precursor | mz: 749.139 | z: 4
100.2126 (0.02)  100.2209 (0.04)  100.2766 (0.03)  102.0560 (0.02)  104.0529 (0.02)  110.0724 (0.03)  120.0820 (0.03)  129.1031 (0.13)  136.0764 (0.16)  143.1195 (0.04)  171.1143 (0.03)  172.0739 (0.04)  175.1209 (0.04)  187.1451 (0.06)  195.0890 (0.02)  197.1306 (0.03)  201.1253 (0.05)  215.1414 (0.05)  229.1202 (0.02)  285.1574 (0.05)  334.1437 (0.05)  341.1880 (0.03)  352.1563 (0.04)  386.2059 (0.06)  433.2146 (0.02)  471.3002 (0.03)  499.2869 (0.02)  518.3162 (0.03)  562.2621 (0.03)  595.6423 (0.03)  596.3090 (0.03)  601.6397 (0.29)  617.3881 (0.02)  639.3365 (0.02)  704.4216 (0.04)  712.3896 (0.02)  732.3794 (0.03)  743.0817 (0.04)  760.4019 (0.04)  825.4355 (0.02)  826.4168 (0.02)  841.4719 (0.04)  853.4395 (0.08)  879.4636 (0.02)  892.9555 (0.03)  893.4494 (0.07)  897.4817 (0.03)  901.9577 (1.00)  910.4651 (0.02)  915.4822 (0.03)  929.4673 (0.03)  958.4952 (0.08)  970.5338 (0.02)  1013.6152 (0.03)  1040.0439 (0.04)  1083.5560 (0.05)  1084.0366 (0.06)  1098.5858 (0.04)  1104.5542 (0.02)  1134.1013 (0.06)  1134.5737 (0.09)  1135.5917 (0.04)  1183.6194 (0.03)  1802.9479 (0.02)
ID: LTNGIEVTSYIPGEGHNLQEHSVVMIR
Reliability: 0.99
Runners-up: none found
Modifications: none
Chemical formula: C130H209N37O42S
Explained intensity: 77%
Backbone bonds with an ion: 17 of 26
Protein match: Small ribosomal subunit protein uS12 (rpsL, A0A4P6HSS4)
Labelled peaks:
| m/z | ion |
|---|---|
| 175.1209 | y1 |
| 518.3162 | y4 |
| 617.3881 | y5 |
| 704.4216 | y6 |
| 841.4719 | y7 |
| 970.5338 | y8 |
| 1098.5858 | y9 |
| 760.4019 | y13(2+) |
| 853.4395 | y15(2+) |
| 1802.9479 | y16 |
| 901.9577 | y16(2+) |
| 601.6397 | y16(3+) |
| 958.4952 | y17(2+) |
| 639.3365 | y17(3+) |
| 1040.0439 | y18(2+) |
| 1083.5560 | y19(2+) |
| 1183.6194 | y21(2+) |
| 215.1414 | b2 |
| 386.2059 | b4 |
| 499.2869 | b5 |
| 915.4822 | b9 |
| 892.9555 | y16-H2O(2+) |
| 893.4494 | y16-NH3(2+) |
| 197.1306 | b2-H2O |
| 897.4817 | b9-H2O |
| 826.4168 | b16-NH3(2+) |
| 187.1451 | a2 |
| 471.3002 | a5 |
| 143.1195 | GI-CO internal |
| 171.1143 | GI internal |
| 172.0739 | NG internal |
| 195.0890 | GH internal |
| 201.1253 | VT internal |
| 229.1202 | EV internal |
| 285.1574 | NGI internal |
| 334.1437 | TSY-H2O internal |
| 352.1563 | TSY internal |
| 102.0560 | imm. E |
| 104.0529 | imm. M |
| 110.0724 | imm. H |
| 136.0764 | imm. Y |

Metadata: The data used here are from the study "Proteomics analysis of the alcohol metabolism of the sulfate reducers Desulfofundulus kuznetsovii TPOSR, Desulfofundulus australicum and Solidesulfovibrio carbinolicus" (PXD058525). Sample conditions: material: cells; genotype: wild type; treatment: electron donor: methanol; dose: 20 mM; medium: sulfate basal medium with cobalt and vitamin B12; time: mid-exponential phase. Proteins were proteolysed with trypsin. Spectra from Orbitrap Exploris 480, fragmentation method HCD.